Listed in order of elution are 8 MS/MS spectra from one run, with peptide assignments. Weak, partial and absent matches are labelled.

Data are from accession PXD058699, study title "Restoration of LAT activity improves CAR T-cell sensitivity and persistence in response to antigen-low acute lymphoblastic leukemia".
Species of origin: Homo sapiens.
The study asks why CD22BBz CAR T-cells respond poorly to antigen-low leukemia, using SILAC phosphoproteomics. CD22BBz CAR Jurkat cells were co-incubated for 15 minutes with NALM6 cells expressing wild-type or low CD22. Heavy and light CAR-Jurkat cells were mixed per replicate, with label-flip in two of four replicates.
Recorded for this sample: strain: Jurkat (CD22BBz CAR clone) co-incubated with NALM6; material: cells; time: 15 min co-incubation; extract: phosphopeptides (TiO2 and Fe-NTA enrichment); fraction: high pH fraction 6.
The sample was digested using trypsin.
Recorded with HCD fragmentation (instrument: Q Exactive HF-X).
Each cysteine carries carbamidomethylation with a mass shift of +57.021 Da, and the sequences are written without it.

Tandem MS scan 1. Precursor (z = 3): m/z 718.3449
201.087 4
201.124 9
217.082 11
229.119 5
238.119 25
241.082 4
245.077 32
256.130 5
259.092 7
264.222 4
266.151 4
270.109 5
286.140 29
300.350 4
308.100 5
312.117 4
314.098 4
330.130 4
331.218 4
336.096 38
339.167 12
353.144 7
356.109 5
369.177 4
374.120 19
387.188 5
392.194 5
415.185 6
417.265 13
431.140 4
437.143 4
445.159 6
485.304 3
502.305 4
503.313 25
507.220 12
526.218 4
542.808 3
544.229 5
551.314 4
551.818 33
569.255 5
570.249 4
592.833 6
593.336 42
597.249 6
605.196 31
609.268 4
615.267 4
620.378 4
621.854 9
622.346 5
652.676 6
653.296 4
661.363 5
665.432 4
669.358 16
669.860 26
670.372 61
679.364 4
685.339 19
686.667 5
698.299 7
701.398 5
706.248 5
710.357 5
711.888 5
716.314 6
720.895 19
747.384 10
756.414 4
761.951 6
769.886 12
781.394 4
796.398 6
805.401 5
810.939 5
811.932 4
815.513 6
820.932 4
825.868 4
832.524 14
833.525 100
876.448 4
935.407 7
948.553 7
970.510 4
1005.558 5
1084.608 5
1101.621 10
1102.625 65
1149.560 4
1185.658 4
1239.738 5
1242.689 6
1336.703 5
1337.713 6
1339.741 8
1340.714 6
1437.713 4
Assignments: 503.313 y5+, 665.432 y6+, 833.525 y8+, 417.265 y8++, 948.553 y9+, 1005.558 y10+, 1102.625 y11+, 551.818 y11++, 1437.713 y14+, 769.886 y15++, 805.401 y16++, 286.140 b3+, 415.185 b4+, 544.229 b5+, 615.267 b6+, 716.314 b7+, 825.868 b16++, 485.304 y5-H2O+, 815.513 y8-H2O+, 1084.608 y11-H2O+, 542.808 y11-H2O++, 1185.658 y12-H3PO4+, 593.336 y12-H3PO4++, 1242.689 y13-H3PO4+, 621.854 y13-H3PO4++, 1339.741 y14-H3PO4+, 670.372 y14-H3PO4++, 710.357 y14-H2O++, 720.895 y15-H3PO4++, 756.414 y16-H3PO4++, 796.398 y16-H2O++, 820.932 y17-H3PO4++, 526.218 b5-H2O+, 597.249 b6-H2O+, 698.299 b7-H2O+, 387.188 a4+, 201.087 EA internal, 201.124 LD-CO internal, 217.082 DE-CO internal, 229.119 LD internal, 238.119 TPG-H2O internal, 241.082 EE-H2O internal, 245.077 DE internal, 256.130 TPG internal, 259.092 EE internal, 266.151 PPA internal, 270.109 PGD internal, 312.117 EEA-H2O internal, 330.130 EEA internal, 331.218 PAR(+6) internal, 336.096 PGT(ph) internal, 356.109 DEE-H2O internal, 374.120 DEE internal, 437.143 TPGT(ph) internal, 445.159 DEEA internal, 605.196 PGT(ph)PGD internal
ID: GLDEEATPGT(ph)PGDPAR(+6)PPASK(+4)
Match probability: 0.99
Close rivals: none found
Modifications: phosphorylation on T10, a heavy SILAC label on R16 and a SILAC label on K21; Error: +2.1 ppm; Neutral mass: 2152.013 Da

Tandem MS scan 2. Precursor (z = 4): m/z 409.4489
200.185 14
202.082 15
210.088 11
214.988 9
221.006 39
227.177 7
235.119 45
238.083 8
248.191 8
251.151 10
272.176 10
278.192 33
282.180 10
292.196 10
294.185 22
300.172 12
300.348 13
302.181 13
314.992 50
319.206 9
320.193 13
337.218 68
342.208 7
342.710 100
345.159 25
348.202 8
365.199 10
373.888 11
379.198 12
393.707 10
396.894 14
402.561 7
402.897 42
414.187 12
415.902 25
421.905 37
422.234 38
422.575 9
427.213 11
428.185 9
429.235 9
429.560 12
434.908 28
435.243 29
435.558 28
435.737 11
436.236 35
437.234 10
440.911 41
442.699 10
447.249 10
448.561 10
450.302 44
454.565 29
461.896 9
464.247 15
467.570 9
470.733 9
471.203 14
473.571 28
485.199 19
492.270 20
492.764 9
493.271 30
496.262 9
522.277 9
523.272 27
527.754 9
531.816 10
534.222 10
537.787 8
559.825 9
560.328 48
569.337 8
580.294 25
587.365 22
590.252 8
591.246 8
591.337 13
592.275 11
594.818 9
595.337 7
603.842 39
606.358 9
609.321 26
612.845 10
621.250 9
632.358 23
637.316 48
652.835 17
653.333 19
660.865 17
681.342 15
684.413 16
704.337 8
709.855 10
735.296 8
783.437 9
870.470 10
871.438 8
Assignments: 337.218 y2+, 450.302 y3+, 587.365 y4+, 294.185 y4++, 684.413 y5+, 342.710 y5++, 609.321 y9++, 652.835 y10++, 435.558 y10+++, 681.342 y11++, 454.565 y11+++, 709.855 y12++, 473.571 y12+++, 319.206 y2-H2O+, 320.193 y2-NH3+, 531.816 y8-H3PO4++, 560.328 y9-H3PO4++, 603.842 y10-H3PO4++, 632.358 y11-H3PO4++, 660.865 y12-H3PO4++, 202.082 SGG internal, 348.202 PHL internal, 437.234 HLW internal, 534.222 GFR(+6)S(ph) internal, 653.333 y10++ isotope
ID: ESGGSGFR(+6)S(ph)PHLWK(+4)
Match probability: 0.99
Close rivals: none found
Modifications: a heavy SILAC label on R8, phosphorylation on S9 and a SILAC label on K14; Error: +1.1 ppm; Neutral mass: 1633.766 Da

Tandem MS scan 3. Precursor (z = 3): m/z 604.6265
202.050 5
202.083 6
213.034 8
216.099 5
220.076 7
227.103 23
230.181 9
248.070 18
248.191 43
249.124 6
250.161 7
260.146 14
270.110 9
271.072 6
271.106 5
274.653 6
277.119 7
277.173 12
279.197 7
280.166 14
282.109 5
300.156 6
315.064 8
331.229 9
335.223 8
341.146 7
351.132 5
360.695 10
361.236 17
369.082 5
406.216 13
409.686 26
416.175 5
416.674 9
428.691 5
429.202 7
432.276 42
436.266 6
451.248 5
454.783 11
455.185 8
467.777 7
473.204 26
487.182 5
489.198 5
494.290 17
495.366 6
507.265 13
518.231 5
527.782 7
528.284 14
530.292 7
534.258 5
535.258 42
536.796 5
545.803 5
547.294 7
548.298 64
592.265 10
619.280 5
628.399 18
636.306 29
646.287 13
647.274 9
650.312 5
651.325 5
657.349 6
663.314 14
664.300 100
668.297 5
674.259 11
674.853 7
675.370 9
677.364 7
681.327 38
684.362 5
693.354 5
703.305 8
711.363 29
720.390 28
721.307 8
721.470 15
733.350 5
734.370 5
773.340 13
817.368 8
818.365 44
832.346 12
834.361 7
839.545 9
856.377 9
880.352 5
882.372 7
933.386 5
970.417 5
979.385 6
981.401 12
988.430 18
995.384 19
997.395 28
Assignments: 279.197 y3+, 451.248 y5+, 548.298 y6+, 274.653 y6++, 711.363 y7+, 773.340 b7+, 988.430 b9+, 530.292 y6-H2O+, 693.354 y7-H2O+, 455.185 b4-NH3+, 856.377 b8-H2O+, 428.691 b8-H2O++, 970.417 b9-H2O+
ID: K(+4)TS(ph)ASDVTNIYPGDAGK(+4)
Match probability: 0.40
Close rivals: K(+4)TSAS(ph)DVTNIYPGDAGK(+4) 0.25; K(+4)T(ph)SASDVTNIYPGDAGK(+4) 0.25; another sequence or form 0.10
The doubt is over which residue is modified.
Neutral mass: 1810.858 Da

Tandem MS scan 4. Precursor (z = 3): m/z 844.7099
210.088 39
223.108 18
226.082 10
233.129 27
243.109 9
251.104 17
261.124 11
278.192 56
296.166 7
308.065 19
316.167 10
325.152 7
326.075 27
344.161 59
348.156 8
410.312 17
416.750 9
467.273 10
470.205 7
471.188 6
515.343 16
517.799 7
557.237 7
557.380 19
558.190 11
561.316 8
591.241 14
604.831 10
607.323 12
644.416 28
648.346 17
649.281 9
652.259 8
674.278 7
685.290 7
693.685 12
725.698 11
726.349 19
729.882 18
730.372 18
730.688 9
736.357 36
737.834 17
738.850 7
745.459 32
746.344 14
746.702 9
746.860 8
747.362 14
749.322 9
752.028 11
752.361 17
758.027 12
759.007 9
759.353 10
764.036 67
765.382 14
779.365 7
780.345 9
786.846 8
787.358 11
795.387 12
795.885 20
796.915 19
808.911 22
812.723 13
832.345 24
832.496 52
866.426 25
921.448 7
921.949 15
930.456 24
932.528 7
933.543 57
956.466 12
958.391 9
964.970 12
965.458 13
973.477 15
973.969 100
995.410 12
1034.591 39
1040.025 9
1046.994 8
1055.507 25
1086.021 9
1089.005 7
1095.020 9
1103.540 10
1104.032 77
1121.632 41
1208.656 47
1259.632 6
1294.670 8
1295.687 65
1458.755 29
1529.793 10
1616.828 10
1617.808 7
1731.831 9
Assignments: 278.192 y2+, 410.312 y3+, 557.380 y4+, 644.416 y5+, 745.459 y6+, 832.496 y7+, 416.750 y7++, 933.543 y8+, 467.273 y8++, 1034.591 y9+, 517.799 y9++, 1121.632 y10+, 561.316 y10++, 1208.656 y11+, 604.831 y11++, 1295.687 y12+, 648.346 y12++, 1458.755 y13+, 729.882 y13++, 1529.793 y14+, 1616.828 y15+, 808.911 y15++, 1731.831 y16+, 866.426 y16++, 930.456 y17++, 973.969 y18++, 1055.507 y19++, 1104.032 y20++, 736.357 y20+++, 326.075 b3+, 921.448 y17-H2O++, 921.949 y17-NH3++, 964.970 y18-H2O++, 965.458 y18-NH3++, 1046.994 y19-NH3++, 1095.020 y20-H2O++, 308.065 b3-H2O+, 325.152 b4-H3PO4+, 223.108 YS-CO internal, 233.129 PY-CO internal, 251.104 YS internal, 261.124 PY internal, 348.156 PYS internal, 591.241 PYSQD internal
ID: GST(ph)PYSQDSAYSSSTTSTSFK(+4)PR(+6)
Match probability: 0.70
Close rivals: GS(ph)TPYSQDSAYSSSTTSTSFK(+4)PR(+6) 0.25
The doubt is over which residue is modified.
Neutral mass: 2531.108 Da

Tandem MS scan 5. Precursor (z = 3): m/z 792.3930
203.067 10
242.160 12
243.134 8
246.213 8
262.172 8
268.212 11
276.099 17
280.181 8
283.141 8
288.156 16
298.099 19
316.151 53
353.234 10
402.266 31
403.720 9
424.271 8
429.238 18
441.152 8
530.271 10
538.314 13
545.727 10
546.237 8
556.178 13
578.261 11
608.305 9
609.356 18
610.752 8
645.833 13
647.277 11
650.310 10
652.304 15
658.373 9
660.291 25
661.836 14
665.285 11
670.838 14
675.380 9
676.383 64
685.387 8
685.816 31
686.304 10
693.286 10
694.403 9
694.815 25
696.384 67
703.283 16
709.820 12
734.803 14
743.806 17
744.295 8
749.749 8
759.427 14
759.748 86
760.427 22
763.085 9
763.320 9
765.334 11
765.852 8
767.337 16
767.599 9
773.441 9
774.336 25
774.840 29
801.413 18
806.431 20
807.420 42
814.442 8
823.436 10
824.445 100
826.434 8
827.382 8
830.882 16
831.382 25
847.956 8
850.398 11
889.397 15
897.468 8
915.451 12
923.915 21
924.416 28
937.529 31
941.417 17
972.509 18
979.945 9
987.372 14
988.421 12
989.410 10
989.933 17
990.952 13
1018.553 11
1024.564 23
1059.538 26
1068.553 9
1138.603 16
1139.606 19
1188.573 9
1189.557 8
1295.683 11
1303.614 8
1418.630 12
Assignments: 353.234 y3+, 424.271 y4+, 538.314 y5+, 609.356 y6+, 696.384 y7+, 824.445 y8+, 937.529 y9+, 1024.564 y10+, 1138.603 y11+, 850.398 y16++, 203.067 b2+, 316.151 b3+, 429.238 b4+, 676.383 b6+, 773.441 b7+, 806.431 y8-H2O+, 807.420 y8-NH3+, 403.720 y8-H2O++, 801.413 y16-H3PO4++, 658.373 b6-H2O+, 1068.553 b10-H3PO4+, 670.838 b13-H3PO4++, 288.156 a3+, 1139.606 y11+ isotope
ID: SDILK(+4)DPPS(ph)EANSIQSANATTK(+4)
Match probability: 0.99
Close rivals: none found
Modifications: a SILAC label on K5, phosphorylation on S9 and a SILAC label on K22; Error: +2.8 ppm; Neutral mass: 2374.157 Da

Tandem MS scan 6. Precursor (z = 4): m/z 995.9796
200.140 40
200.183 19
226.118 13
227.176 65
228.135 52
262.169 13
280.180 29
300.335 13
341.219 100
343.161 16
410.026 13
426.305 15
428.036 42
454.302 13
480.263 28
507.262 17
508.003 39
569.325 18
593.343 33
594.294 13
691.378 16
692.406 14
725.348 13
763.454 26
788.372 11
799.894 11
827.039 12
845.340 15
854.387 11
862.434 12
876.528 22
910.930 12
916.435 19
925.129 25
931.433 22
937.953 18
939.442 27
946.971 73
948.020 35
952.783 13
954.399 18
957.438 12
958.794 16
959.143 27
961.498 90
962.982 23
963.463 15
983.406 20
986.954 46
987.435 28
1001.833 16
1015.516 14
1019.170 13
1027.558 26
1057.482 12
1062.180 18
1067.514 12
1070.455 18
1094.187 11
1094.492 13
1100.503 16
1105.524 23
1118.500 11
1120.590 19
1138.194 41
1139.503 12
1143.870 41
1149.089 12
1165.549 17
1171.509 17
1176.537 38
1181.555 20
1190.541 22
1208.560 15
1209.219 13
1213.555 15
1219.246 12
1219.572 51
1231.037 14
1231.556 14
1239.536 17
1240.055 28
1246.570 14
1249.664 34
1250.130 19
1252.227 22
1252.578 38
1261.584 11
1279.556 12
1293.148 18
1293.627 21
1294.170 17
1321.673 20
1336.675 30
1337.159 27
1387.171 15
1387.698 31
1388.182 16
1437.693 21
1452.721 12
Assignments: 280.180 y2+, 480.263 y4+, 593.343 y5+, 692.406 y6+, 763.454 y7+, 876.528 y8+, 1120.590 y10+, 1249.664 y11+, 691.378 y12++, 961.498 y17++, 1027.558 y18++, 1149.089 y20++, 1293.148 y23++, 862.434 y23+++, 1336.675 y24++, 1387.171 y25++, 925.129 y25+++, 1437.693 y26++, 958.794 y26+++, 1138.194 y30+++, 1176.537 y31+++, 1252.227 y33+++, 227.176 b2+, 341.219 b3+, 454.302 b4+, 569.325 b5+, 262.169 y2-H2O+, 1070.455 b19-NH3++, 426.305 a4+, 343.161 NLD internal
ID: IINLDNES(ph)QTTSSSNNEK(+4)PGEQEK(+4)EEDIAVLAEEK(+4)
Match probability: 0.80
Close rivals: IINLDNESQT(ph)TSSSNNEK(+4)PGEQEK(+4)EEDIAVLAEEK(+4) 0.10
The doubt is over which residue is modified.
Neutral mass: 3979.889 Da

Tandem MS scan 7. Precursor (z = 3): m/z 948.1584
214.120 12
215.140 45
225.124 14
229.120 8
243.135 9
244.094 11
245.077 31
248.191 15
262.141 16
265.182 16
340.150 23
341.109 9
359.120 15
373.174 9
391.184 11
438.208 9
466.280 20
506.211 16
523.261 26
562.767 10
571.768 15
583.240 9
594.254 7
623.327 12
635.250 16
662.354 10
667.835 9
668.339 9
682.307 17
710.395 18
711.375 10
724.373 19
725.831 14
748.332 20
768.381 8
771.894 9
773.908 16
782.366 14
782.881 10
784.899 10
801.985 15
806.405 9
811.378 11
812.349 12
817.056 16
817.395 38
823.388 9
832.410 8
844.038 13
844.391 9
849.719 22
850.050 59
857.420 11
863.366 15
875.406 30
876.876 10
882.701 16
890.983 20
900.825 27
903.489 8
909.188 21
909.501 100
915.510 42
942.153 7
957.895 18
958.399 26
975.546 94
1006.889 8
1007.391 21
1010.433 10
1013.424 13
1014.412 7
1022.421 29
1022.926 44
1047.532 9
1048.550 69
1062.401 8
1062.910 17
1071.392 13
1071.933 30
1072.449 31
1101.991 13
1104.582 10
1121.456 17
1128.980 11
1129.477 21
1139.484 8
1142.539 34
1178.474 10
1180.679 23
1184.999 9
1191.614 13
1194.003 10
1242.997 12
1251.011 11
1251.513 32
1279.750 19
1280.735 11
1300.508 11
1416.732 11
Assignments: 265.182 y2+, 262.141 y4++, 1048.550 y9+, 1180.679 y10+, 1279.750 y11+, 801.985 y14++, 523.261 b5+, 875.406 b8+, 438.208 b8++, 725.831 b13++, 782.366 b14++, 1047.532 b19++, 975.546 y17-H2O++, 1142.539 b11-H3PO4+, 571.768 b11-H3PO4++, 823.388 b15-NH3++, 915.510 prec-H3PO4+++, 942.153 prec-H2O+++
ID: R(+6)TGSDHTNPTS(ph)PLLVK(+4)PSDLLEENK(+4)
Match probability: 0.75
Close rivals: R(+6)TGSDHTNPT(ph)SPLLVK(+4)PSDLLEENK(+4) 0.05; another sequence or form 0.20
The doubt is over which residue is modified.
Neutral mass: 2841.453 Da

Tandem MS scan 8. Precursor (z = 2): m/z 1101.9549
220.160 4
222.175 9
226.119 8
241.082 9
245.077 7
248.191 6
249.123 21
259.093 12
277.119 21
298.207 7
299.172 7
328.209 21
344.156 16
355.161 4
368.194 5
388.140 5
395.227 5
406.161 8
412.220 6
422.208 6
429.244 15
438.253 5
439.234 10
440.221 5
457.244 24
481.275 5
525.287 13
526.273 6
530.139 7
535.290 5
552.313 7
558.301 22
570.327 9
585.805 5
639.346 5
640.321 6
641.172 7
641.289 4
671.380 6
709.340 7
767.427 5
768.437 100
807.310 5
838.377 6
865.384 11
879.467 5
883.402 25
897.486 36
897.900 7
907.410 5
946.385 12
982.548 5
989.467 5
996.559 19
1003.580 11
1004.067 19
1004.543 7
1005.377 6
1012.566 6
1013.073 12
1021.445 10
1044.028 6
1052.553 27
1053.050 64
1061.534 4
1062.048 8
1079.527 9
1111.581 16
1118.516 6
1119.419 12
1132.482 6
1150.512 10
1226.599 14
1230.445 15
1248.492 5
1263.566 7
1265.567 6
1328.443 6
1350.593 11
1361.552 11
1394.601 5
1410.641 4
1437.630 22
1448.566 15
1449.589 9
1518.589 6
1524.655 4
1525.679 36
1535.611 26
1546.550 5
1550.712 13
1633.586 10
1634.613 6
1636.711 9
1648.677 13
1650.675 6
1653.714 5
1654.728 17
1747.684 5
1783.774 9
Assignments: 222.175 y2+, 438.253 y4+, 525.287 y5+, 640.321 y6+, 807.310 y7+, 1546.550 y13+, 1633.586 y14+, 344.156 b4+, 457.244 b5+, 570.327 b6+, 709.340 y7-H3PO4+, 838.377 y8-H3PO4+, 1005.377 y9-H3PO4+, 1119.419 y10-H3PO4+, 1328.443 y11-H2O+, 1361.552 y12-H3PO4+, 1448.566 y13-H3PO4+, 1535.611 y14-H3PO4+, 1648.677 y15-H3PO4+, 439.234 b5-H2O+, 440.221 b5-NH3+, 552.313 b6-H2O+, 639.346 b7-H2O+, 429.244 a5+, 299.172 QGL internal
ID: ASQGLLSSIENS(ph)ES(ph)DSSEAK(+4)
Match probability: 0.95
Close rivals: none found
Modifications: phosphorylation on S12, phosphorylation on S14 and a SILAC label on K20; Error: +1.7 ppm; Neutral mass: 2201.895 Da